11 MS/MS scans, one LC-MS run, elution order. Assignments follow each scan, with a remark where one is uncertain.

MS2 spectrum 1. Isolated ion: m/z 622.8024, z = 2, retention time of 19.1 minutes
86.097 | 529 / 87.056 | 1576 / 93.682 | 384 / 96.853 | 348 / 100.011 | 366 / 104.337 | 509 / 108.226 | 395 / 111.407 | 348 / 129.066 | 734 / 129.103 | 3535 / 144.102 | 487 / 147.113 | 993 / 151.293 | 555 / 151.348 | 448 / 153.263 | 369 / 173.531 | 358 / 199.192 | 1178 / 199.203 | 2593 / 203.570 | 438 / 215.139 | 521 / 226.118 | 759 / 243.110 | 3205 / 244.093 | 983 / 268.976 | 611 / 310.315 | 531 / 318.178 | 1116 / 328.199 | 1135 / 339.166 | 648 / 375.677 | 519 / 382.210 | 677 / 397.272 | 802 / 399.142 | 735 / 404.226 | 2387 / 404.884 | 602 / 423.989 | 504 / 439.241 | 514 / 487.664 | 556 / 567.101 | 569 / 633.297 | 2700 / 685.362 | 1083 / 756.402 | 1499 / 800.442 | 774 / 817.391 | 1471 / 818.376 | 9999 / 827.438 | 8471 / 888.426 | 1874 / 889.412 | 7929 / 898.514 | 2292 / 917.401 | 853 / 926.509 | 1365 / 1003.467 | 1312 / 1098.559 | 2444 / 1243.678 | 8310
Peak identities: 404.23 = y4, 633.30 = y7 +GGN(+0.98), 818.38 = y9 +GQ, 889.41 = y10 +A, 129.07 = b2 +AG, 243.11 = b3 +N, 339.17 = b4-NH3, 244.09 = internal-GN(+0.98)A, 86.10 = imm(L/I), 87.06 = imm(N)
Suggested sequence: AGNLAGQGGN(+0.98)AGTR (strong)
Chemical formula: C48H81N19O20 | Explained intensity: 36% | Backbone bonds with an ion: 6 of 13 | Protein match: Translation initiation factor IF-2 (infB, A0AAE6IRQ9) | Observed mass: 1243.590 Da | Order not fixed by the main ion series: A1-G2, G6-Q7, G8-N10, A11-R14

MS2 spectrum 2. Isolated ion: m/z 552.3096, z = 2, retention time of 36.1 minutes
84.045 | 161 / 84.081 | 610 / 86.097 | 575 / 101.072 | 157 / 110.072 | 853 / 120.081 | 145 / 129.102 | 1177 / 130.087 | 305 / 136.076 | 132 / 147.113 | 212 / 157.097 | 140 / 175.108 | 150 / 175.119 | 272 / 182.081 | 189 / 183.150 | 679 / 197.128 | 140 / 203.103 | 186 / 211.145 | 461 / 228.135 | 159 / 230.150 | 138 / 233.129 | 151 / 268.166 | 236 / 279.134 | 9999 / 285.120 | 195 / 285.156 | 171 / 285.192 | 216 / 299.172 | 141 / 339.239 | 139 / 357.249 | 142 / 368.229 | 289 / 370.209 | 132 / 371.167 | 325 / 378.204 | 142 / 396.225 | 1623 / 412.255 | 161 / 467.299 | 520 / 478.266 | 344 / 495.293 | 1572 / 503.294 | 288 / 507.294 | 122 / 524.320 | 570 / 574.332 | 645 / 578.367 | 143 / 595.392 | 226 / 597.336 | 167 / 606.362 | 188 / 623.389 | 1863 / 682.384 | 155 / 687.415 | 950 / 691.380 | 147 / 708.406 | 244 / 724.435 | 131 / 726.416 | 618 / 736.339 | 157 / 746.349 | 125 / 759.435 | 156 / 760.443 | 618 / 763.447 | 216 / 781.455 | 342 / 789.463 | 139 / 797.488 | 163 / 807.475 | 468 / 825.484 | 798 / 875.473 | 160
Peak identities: 182.08 = y1 +Y, 279.13 = y2 +P, 378.20 = y3 +V, 203.10 = b2 +TT, 726.42 = b7, 825.48 = b8 +V, 708.41 = b7-H2O, 807.48 = b8-H2O, 175.11 = a2, 797.49 = a8, 183.15 = internal-PI-CO, 197.13 = internal-VP, 211.15 = internal-PI, 228.14 = internal-QV, 230.15 = internal-TK, 268.17 = internal-PIG, 285.16 = internal-GQV, 299.17 = internal-IGQ, 339.24 = internal-KPI, 396.23 = internal-PIGQ, 495.29 = internal-PIGQV, 84.05 = imm(Q-NH3), 84.08 = imm(K-NH3), 86.10 = imm(L/I), 101.07 = imm(Q), 136.08 = imm(Y)
Suggested sequence: TTKPIGQVPY (weak)
Observed mass: 1102.605 Da

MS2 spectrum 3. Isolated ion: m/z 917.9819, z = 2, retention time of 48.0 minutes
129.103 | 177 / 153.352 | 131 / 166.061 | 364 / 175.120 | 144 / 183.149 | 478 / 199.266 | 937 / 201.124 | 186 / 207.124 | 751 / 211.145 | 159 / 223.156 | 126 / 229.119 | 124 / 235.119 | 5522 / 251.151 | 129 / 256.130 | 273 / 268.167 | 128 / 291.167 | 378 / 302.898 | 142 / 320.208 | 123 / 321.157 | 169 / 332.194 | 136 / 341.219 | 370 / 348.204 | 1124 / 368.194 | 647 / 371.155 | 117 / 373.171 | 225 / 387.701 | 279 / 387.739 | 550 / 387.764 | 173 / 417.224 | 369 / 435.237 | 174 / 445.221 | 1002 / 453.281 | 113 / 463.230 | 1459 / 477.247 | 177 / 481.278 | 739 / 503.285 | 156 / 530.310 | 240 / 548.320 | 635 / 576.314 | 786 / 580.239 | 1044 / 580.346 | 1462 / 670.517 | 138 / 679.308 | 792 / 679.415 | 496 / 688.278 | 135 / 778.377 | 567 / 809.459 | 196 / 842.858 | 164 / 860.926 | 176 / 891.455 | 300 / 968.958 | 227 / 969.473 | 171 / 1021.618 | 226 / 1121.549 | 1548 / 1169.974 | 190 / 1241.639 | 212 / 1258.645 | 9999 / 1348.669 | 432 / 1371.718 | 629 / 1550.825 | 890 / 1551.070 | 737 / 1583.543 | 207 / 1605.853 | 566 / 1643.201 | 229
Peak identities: 291.17 = y3 +SGK, 580.24 = y5 +C(+57.02)E, 679.31 = y6 +V, 778.38 = y7 +V, 891.46 = y8 +I, 1258.65 = y12, 1605.85 = y15 +PHI, 229.12 = b2 +EV, 463.23 = b4 +PH, 576.31 = b5 +I, 129.10 = y1-H2O, 445.22 = b4-H2O, 201.12 = a2, 435.24 = a4, 548.32 = a5, 183.15 = internal-IP-CO, 207.12 = internal-PH-CO, 211.15 = internal-IP, 223.16 = internal-HI-CO, 235.12 = internal-PH, 251.15 = internal-HI, 341.22 = internal-QIV, 348.20 = internal-PHI, 368.19 = internal-PAAQ, 481.28 = internal-PAAQI, 580.35 = internal-PAAQIV
Suggested sequence: EVPHIPAAQIVVC(+57.02)ESGK via the M+1 peak (very strong)
Chemical formula: C80H132N22O25S | Explained intensity: 71% | Backbone bonds with an ion: 8 of 16 | Protein match: Hexokinase (FUT82_04650, A0A0B7GQK8) | Observed mass: 1833.949 Da (M+1 peak) | Order not fixed by the main ion series: E1-V2, P3-H4, P6-Q9, C13-E14, S15-K17

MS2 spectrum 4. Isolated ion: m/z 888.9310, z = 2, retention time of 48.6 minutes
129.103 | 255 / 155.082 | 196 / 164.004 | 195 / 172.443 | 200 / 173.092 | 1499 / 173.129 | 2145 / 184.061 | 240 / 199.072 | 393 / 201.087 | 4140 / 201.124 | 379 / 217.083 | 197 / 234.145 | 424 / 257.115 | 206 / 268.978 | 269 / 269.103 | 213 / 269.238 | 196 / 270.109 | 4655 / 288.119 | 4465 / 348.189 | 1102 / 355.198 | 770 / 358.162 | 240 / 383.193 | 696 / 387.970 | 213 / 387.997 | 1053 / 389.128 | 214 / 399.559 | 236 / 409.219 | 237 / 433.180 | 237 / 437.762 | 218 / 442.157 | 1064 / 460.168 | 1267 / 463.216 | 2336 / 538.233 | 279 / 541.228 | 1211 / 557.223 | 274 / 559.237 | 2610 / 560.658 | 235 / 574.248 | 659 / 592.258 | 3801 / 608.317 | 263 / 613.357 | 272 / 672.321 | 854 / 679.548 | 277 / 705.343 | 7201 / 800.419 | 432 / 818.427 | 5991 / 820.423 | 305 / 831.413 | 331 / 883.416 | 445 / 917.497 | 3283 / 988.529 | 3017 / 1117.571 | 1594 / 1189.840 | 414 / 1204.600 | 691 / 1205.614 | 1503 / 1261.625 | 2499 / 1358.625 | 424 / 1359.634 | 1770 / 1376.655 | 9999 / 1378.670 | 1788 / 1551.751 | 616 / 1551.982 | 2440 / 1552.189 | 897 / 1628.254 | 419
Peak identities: 234.15 = y2 +SK, 348.19 = y3 +N, 463.22 = y4 +D, 592.26 = y5 +E, 705.34 = y6 +L, 818.43 = y7 +I, 917.50 = y8 +V, 988.53 = y9 +A, 1117.57 = y10 +E, 1204.60 = y11 +S, 1261.63 = y12 +G, 1376.66 = y13 +N(+0.98), 201.09 = b2 +AE, 288.12 = b3 +S, 129.10 = y1-H2O, 574.25 = y5-H2O, 800.42 = y7-H2O, 1359.63 = y13-NH3, 270.11 = b3-H2O, 383.19 = b4-H2O, 173.09 = a2, 173.13 = internal-SI-CO, 199.07 = internal-ES-H2O, 201.12 = internal-SI, 217.08 = internal-ES, 358.16 = internal-LED, 389.13 = internal-N(+0.98)GSE
Suggested sequence: AESIN(+0.98)GSEAVILEDNSK (strong)
Chemical formula: C73H121N19O32 | Explained intensity: 74% | Backbone bonds with an ion: 14 of 16 | Protein match: DUF1926 domain-containing protein (FUT82_15495, A0A0B7GZ55) | Observed mass: 1775.847 Da | Order not fixed by the main ion series: A1-E2, S16-K17

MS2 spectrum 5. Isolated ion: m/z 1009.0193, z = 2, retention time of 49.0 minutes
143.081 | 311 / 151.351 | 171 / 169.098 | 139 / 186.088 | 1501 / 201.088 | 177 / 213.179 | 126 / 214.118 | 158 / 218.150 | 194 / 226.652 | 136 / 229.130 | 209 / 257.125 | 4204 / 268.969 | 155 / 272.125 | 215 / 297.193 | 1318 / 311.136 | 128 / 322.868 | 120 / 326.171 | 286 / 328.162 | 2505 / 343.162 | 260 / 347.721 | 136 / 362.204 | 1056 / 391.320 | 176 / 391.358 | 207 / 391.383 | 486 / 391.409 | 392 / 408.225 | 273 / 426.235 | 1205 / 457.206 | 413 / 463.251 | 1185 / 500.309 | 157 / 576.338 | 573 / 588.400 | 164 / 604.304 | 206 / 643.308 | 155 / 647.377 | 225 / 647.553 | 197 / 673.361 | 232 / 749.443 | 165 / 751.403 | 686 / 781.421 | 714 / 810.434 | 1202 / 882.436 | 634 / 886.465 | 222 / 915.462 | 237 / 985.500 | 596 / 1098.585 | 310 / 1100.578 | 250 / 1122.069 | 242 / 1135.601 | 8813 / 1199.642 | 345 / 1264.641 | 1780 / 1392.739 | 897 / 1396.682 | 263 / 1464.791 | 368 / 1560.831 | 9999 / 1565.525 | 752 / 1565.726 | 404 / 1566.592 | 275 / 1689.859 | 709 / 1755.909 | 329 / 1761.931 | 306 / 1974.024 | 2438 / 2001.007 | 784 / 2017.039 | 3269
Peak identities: 218.15 = y2 +AK, 362.20 = y4 +SG, 463.25 = y5 +T, 576.34 = y6 +L, 647.38 = y7 +A, 810.43 = y8 +Y, 1135.60 = y11 +PEV, 1264.64 = y12 +E, 1392.74 = y13 +K, 1560.83 = y15 +PA, 1689.86 = y16 +E, 186.09 = b2 +(+43.01)-AA, 257.13 = b3 +A, 328.16 = b4 +A, 457.21 = b5 +E, 882.44 = b9, 604.30 = b12 2+ +PEV, 229.13 = a3, 2017.04 = precursor, 143.08 = internal-AA, 169.10 = internal-PA, 201.09 = internal-AE, 214.12 = internal-AAA, 272.13 = internal-AAE, 297.19 = internal-PAK, 326.17 = internal-PEV, 343.16 = internal-AAAE, 426.24 = internal-EPAK, 673.36 = internal-PEVYAL
Suggested sequence: (+43.01)-AAAAEPAKEPEVYALTSGAK (strong)
Chemical formula: C88H141N23O31 | Explained intensity: 77% | Backbone bonds with an ion: 13 of 19 | Protein match: Major surface protein (FUT82_13720, A0AAE6IVI7) | Observed mass: 2016.024 Da | Order not fixed by the main ion series: A1-A2, P6-A7, P10-V12, S17-G18, A19-K20

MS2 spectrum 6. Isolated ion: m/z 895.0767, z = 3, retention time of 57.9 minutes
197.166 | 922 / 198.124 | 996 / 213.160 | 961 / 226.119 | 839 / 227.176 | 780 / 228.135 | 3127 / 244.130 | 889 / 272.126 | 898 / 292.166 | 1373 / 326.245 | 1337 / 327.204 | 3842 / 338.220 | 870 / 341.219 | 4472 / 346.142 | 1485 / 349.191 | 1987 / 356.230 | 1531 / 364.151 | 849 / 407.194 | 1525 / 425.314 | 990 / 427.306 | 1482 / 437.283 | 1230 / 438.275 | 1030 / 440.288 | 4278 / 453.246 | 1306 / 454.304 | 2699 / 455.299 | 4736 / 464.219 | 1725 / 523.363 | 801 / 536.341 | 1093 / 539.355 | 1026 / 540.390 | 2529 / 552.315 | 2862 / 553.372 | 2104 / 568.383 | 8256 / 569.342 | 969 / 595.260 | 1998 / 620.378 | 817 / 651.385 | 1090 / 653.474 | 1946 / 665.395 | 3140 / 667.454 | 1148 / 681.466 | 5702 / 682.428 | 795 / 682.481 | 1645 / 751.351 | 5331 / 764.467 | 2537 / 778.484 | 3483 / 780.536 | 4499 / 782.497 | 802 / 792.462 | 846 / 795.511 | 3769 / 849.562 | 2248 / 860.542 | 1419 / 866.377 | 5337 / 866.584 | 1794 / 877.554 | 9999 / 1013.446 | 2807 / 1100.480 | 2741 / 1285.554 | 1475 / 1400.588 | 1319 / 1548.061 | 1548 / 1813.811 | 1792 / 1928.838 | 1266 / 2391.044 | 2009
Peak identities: 349.19 = y3 +AMK, 464.22 = y4 +D, 595.26 = y5 +M, 751.35 = y7 +GV, 866.38 = y8 +N(+0.98), 1013.45 = y9 +F, 1100.48 = y10 +S, 1285.55 = y12 +AN, 1400.59 = y13 +D, 1813.81 = y17, 1928.84 = y18 +D, 2391.04 = y22, 292.17 = b2 +YK, 407.19 = b3 +D, 272.13 = internal-VDG, 346.14 = internal-VMD, 364.15 = internal-DTF
Suggested sequence: YKDTFVDGIDKDANSFN(+0.98)GVMDAMK via the M+1 peak (strong)
Chemical formula: C116H176N28O41S2 | Explained intensity: 25% | Backbone bonds with an ion: 13 of 23 | Observed mass: 2682.208 Da (M+1 peak) | Order not fixed by the main ion series: Y1-K2, T4-V6, G8-K11, A13-N14, G18-V19, A22-K24

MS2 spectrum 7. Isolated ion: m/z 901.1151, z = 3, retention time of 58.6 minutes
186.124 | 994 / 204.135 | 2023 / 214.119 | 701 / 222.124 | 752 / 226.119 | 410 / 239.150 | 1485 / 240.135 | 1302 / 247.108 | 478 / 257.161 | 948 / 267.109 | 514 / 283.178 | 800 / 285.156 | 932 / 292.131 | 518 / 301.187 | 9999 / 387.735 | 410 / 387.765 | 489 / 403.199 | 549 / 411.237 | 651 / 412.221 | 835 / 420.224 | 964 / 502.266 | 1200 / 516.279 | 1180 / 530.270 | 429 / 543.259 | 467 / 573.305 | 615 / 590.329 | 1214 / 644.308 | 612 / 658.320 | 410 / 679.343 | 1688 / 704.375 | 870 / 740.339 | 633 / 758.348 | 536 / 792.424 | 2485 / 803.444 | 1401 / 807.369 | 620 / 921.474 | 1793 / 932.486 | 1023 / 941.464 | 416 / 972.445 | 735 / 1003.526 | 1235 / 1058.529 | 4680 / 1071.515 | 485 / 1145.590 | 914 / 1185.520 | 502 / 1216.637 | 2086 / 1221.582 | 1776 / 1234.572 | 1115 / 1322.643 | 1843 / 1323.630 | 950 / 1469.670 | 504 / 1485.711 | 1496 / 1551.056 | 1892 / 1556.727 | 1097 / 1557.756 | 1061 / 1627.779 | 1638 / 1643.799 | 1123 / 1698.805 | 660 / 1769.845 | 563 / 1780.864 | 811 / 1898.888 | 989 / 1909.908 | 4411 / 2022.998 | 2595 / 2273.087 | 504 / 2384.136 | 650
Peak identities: 204.14 = y2 +GK, 301.19 = y3 +P, 516.28 = y5 +SQ, 679.34 = y6 +Y, 792.42 = y7 +I, 921.47 = y8 +E, 1058.53 = y9 +H, 1221.58 = y10 +Y, 1322.64 = y11 +T, 1485.71 = y12 +Y, 1556.73 = y13 +A, 1627.78 = y14 +A, 1698.81 = y15 +A, 1769.85 = y16 +A, 1898.89 = y17 +E, 257.16 = b2 +KQ, 420.22 = b3 +Y, 590.33 = b5 +GI, 704.38 = b6 +N, 803.44 = b7 +V, 932.49 = b8 +E, 1003.53 = b9 +A, 502.27 = b9 2+, 1145.59 = b11 +AA, 573.31 = b11 2+, 1216.64 = b12 +A, 1643.80 = b15 +YTY, 1780.86 = b16 +H, 1909.91 = b17 +E, 2023.00 = b18 +I, 2273.09 = b20 +YS, 186.12 = y2-H2O, 283.18 = y3-H2O, 411.24 = y4-H2O, 412.22 = y4-NH3, 239.15 = b2-H2O, 240.14 = b2-NH3, 403.20 = b3-NH3, 2384.14 = b21-NH3, 214.12 = internal-NV, 226.12 = internal-QP, 267.11 = internal-HE, 285.16 = internal-GIN, 292.13 = internal-QY, 543.26 = internal-YHEI
Suggested sequence: KQYGINVEAAAAYTYHEIYSQPGK (very strong)
Chemical formula: C123H181N31O38 | Explained intensity: 84% | Backbone bonds with an ion: 20 of 23 | Observed mass: 2700.323 Da | Peptide ends: one end was not made by the enzyme | Order not fixed by the main ion series: K1-Q2, G4-I5, G23-K24

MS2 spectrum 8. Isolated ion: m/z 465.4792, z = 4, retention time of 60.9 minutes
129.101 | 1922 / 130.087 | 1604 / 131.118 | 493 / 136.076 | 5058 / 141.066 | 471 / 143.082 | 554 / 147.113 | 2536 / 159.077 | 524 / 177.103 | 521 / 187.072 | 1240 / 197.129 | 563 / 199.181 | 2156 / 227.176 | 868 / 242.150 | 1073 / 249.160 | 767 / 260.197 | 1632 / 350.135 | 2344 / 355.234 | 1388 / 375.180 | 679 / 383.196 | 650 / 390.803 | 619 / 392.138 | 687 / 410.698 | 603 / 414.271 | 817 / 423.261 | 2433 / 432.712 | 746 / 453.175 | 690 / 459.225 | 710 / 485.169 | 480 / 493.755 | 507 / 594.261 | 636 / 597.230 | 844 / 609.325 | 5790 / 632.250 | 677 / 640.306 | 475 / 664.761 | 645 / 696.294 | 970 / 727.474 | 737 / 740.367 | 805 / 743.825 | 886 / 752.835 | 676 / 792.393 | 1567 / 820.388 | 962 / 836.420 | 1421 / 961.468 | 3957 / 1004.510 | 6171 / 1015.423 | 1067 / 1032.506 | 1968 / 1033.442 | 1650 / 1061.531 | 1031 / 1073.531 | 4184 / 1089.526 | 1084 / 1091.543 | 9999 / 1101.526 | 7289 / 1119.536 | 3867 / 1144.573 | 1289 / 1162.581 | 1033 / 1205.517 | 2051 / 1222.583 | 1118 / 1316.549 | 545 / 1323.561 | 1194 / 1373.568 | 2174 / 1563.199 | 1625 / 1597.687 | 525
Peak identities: none
Suggested sequence: no reliable match
Observed mass: 1857.888 Da

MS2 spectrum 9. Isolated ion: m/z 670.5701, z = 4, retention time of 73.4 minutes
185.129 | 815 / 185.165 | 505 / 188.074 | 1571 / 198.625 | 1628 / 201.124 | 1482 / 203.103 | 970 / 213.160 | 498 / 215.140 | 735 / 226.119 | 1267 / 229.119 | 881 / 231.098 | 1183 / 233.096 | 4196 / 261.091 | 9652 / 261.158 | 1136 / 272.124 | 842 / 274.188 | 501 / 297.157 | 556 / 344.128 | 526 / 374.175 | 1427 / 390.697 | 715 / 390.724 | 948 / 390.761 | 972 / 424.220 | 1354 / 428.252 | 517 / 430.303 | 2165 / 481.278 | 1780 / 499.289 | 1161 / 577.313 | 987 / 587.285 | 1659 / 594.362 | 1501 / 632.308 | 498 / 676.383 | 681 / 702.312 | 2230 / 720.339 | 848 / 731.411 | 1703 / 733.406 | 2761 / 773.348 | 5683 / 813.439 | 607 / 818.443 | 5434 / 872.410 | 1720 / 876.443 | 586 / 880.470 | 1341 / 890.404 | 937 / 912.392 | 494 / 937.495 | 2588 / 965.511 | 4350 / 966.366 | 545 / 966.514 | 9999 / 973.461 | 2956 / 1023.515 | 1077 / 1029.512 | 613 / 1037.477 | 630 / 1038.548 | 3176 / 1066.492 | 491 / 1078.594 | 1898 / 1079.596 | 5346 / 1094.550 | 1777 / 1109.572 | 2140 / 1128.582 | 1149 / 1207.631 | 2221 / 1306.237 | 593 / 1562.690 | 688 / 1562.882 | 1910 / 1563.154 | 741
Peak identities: 261.16 = y2 +NK, 424.22 = y3 +Y, 587.29 = y4 +Y, 702.31 = y5 +D, 773.35 = y6 +A, 872.41 = y7 +V, 973.46 = y8 +T, 428.25 = b5, 499.29 = b6 +A, 226.12 = b3-H2O, 297.16 = b4-H2O, 481.28 = b6-H2O, 594.36 = b7-H2O
Suggested sequence: AATALALYNDSEEDLQTVADYYNK via the M+1 peak (strong)
Chemical formula: C117H176N28O44 | Explained intensity: 21% | Backbone bonds with an ion: 9 of 23 | Observed mass: 2678.251 Da (M+1 peak) | Order not fixed by the main ion series: A1-L5, L7-Q16, N23-K24

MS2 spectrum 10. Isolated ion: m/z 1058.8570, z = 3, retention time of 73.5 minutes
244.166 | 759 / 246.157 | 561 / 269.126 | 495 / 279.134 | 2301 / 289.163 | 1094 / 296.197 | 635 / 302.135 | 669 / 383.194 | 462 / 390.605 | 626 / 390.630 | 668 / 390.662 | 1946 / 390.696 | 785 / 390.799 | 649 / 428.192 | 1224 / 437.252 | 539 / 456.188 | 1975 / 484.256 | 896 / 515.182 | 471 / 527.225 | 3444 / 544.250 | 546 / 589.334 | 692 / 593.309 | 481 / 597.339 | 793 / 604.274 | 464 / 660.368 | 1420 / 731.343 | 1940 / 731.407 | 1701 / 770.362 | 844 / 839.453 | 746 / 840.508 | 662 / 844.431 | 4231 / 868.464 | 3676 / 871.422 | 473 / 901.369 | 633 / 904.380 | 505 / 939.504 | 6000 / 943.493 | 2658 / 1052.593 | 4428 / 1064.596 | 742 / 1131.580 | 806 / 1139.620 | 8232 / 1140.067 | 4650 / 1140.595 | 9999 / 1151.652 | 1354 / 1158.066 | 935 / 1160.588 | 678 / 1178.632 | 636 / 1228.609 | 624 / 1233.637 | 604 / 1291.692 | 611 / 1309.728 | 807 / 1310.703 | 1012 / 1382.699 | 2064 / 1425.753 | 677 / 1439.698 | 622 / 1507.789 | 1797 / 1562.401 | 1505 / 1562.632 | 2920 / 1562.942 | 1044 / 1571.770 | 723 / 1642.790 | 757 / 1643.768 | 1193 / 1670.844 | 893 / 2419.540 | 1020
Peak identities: 246.16 = y2 +AR, 589.33 = y5 +TLE, 660.37 = y6 +A, 731.41 = y7 +A, 868.46 = y8 +H, 939.50 = y9 +A, 1052.59 = y10 +I, 1151.65 = y11 +V, 1309.73 = y13 +SA, 1571.77 = y15 +M(+15.99)D, 1670.84 = y16 +V, 1158.07 = y22 2+, 544.25 = b5, 1291.69 = y13-H2O, 1507.79 = y15-CH4SO, 269.13 = b3-H2O, 456.19 = b4-NH3, 527.23 = b5-NH3, 770.36 = b7-H2O
Suggested sequence: QTGWAMLASNSVQEVM(+15.99)DSAVIAHAATLEAR via the M+1 peak (strong)
Chemical formula: C134H217N39O46S2 | Explained intensity: 33% | Backbone bonds with an ion: 13 of 29 | Observed mass: 3173.549 Da (M+1 peak) | Order not fixed by the main ion series: Q1-A5, M6-A8, S9-E14, M16-D17, S18-A19, T26-E28, A29-R30

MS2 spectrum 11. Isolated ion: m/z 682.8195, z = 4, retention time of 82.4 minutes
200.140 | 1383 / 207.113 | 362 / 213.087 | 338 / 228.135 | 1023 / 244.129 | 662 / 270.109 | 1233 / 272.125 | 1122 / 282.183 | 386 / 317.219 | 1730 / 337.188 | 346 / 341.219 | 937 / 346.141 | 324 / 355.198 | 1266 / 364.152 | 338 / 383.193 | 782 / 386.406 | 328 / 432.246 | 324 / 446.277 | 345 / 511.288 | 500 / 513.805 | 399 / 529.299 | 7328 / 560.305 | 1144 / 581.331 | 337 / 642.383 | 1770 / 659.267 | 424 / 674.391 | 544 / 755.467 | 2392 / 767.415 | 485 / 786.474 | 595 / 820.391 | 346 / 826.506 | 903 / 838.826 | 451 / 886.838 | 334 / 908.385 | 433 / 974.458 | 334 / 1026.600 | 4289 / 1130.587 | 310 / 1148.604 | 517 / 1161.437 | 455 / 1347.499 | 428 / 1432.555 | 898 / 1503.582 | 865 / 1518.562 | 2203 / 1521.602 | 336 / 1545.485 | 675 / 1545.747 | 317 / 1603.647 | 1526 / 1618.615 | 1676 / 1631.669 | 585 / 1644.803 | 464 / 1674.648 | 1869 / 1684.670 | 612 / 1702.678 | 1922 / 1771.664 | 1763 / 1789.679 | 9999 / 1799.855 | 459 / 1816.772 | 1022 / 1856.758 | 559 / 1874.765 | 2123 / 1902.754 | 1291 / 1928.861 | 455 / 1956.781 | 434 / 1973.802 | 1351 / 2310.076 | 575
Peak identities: 317.22 = y3 +GIK, 432.25 = y4 +D, 529.30 = y5 +P, 642.38 = y6 +I, 755.47 = y7 +L, 826.51 = y8 +A, 2310.08 = y21, 272.13 = b3 +DGV, 659.27 = b11 2+, 1432.56 = b12 +D, 1503.58 = b13 +A, 1618.62 = b14 +D, 1789.68 = b16 +GN, 1902.75 = b17 +L, 1973.80 = b18 +A, 511.29 = y5-H2O, 1771.66 = b16-H2O, 886.84 = b16-NH3 2+, 1956.78 = b18-NH3, 244.13 = a3, 1874.77 = a17, 200.14 = internal-NL-CO, 213.09 = internal-PD, 228.14 = internal-NL, 270.11 = internal-PDG, 383.19 = internal-IPDG
Suggested sequence: DGVFSEFFHVNDADGNLALIPDGIK with a calcium ion in place of two protons (+37.947 Da) (unlocalised) (strong)
Protein match: NAD(P)-dependent alcohol dehydrogenase (adh, A0A0B7H1Q9) | Observed mass: 2727.249 Da

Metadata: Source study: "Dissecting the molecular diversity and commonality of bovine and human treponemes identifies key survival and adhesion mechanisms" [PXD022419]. Experimental condition: organism: Treponema phagedenis; material: cell pellet. The digest was prepared with trypsin. Spectra were acquired on Q Exactive.